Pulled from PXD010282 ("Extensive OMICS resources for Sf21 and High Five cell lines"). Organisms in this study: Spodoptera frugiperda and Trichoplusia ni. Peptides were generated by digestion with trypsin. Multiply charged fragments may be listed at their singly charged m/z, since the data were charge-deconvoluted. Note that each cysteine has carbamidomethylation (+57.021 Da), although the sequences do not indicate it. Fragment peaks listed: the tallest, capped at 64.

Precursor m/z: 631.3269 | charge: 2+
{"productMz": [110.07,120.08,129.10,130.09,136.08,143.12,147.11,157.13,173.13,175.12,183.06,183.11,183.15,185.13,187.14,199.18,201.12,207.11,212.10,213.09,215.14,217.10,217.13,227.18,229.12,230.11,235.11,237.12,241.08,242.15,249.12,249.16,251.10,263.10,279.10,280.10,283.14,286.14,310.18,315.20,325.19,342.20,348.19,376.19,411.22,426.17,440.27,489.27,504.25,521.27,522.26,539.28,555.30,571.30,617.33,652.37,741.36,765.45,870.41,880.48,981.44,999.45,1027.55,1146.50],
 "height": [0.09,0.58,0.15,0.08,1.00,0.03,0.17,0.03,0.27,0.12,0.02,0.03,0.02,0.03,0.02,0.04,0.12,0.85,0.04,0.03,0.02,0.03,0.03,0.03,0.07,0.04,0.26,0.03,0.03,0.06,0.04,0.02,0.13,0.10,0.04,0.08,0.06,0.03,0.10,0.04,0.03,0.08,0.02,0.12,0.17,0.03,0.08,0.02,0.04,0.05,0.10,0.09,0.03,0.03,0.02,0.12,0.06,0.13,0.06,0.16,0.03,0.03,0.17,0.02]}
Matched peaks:
| m/z | ion |
|---|---|
| 147.11 | y1 +K |
| 310.18 | y2 +Y |
| 411.22 | y3 +T |
| 539.28 | y4 +Q |
| 652.37 | y5 +L |
| 765.45 | y6 +L |
| 880.48 | y7 +D |
| 1027.55 | y8 +F |
| 235.11 | b2 +AY |
| 129.10 | y1-H2O |
| 130.09 | y1-NH3 |
| 521.27 | y4-H2O |
| 522.26 | y4-NH3 |
| 217.10 | b2-H2O |
| 207.11 | a2 |
| 199.18 | int(LL-CO) |
| 201.12 | int(DL-CO) |
| 212.10 | int(QT-H2O) |
| 227.18 | int(LL) |
| 229.12 | int(DL) |
| 230.11 | int(QT) |
| 242.15 | int(LQ) |
| 263.10 | int(FD) |
| 376.19 | int(FDL) |
| 426.17 | int(YFD) |
| 489.27 | int(FDLL) |
| 120.08 | imm. F |
| 136.08 | imm. Y |
Putative peptide: AYFDLLQTYK (99%)
Chemical formula: C61H88N12O17
Precursor mass error: +0.2 ppm
Matched intensity: 74%
Bond coverage: 8 of 9
Observed mass: 1260.639 Da